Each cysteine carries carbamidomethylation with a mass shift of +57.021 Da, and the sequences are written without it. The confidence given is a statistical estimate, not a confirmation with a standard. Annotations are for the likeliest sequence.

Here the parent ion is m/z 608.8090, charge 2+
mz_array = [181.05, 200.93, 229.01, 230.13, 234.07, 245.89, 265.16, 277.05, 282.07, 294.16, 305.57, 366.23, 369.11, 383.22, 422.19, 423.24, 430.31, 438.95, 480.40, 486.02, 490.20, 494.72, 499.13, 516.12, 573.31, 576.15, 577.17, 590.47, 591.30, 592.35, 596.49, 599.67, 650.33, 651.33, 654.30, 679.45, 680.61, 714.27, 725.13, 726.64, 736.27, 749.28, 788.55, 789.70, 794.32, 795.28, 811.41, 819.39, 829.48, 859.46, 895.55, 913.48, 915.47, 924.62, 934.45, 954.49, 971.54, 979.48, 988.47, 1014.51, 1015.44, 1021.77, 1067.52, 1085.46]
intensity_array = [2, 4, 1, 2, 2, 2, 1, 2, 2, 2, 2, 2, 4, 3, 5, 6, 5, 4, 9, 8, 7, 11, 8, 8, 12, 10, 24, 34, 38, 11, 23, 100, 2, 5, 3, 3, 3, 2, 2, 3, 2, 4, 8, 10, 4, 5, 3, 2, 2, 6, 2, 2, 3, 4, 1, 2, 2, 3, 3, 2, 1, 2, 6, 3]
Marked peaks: 265.16 (y(2)), 423.24 (y(4)), 430.31 (y(8)^2), 494.72 (y(9)^2), 599.67 (precursor-H2O^2), 679.45 (b(6)), 788.55 (y(7)), 794.32 (b(7)), 859.46 (y(8)), 988.47 (y(9))
Suggested sequence: DLEAHIDSANK[Label:2H(4)] - almost certain
Molecular formula: C50H77[2H]4N15O20
Calculated mass: 1215.6033 Da
Error: +0.1 ppm
Intensity explained: 32%
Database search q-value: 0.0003
From protein: Myosin-9 (MYH9, P35579)
Protein's organism: Homo sapiens
Residues whose order the peaks leave open: D1-L2, H5-I6, S8-A9, N10-K11

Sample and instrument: Biological source: Homo sapiens. Recorded for this sample: strain: Flp-In T-REx 293; material: cells; time: 3 h induction. For digestion, trypsin was used. The instrument in this experiment was LTQ Orbitrap Elite. Low-resolution MS/MS; allow 0.5 m/z on fragment masses.